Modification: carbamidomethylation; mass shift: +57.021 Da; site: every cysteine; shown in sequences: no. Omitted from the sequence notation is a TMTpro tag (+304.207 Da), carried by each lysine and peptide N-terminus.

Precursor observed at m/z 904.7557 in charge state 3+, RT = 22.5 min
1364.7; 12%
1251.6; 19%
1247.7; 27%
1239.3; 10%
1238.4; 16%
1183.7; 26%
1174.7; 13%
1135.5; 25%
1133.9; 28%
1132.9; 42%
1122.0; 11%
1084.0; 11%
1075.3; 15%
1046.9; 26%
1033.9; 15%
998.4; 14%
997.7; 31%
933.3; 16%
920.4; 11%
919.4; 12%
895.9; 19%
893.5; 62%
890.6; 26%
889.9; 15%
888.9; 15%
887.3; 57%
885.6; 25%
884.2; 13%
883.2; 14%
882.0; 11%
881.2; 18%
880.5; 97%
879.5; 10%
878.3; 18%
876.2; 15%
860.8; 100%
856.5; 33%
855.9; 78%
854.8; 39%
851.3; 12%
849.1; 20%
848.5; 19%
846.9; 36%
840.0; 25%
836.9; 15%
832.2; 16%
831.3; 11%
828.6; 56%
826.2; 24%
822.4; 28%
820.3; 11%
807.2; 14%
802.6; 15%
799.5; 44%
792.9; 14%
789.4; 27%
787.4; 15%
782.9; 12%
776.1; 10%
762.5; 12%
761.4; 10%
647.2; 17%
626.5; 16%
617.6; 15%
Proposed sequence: NEVNGTSEDIKS[Phospho]EGDTQSN (confidence 70%); alternatively NEVNGTS[Phospho]EDIKSEGDTQSN (confidence 15%); alternatively NEVNGTSEDIKSEGDTQS[Phospho]N (confidence 5%)
These differ only in where the modification sits.
Precursor neutral mass: 2711.245 Da
Annotated peaks (first sequence): 789.4 [y11^2+] | 761.4 [b4] | 919.4 [b6] | 1135.5 [b8] | 1046.9 [b13^2+] | 1075.3 [b14^2+] | 1132.9 [b15^2+] | 1251.6 [y9-H3PO4] | 1364.7 [y10-H3PO4] | 933.3 [b12-H3PO4^2+] | 997.7 [b13-H3PO4^2+]

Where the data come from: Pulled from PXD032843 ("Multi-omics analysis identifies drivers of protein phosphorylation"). Sample source (organism): Mus musculus. The sample: strain: Collaborative Cross strains (mixed in multiplex); material: kidney; treatment: fasted 6 hours; extract: Fe-NTA phosphopeptide enrichment; multiplexed samples: male and female mice of 58 Collaborative Cross strains plus pooled reference. Cleavage enzyme: trypsin. Acquired with CID fragmentation. Fragment masses are of low resolution, good to about 0.5 m/z.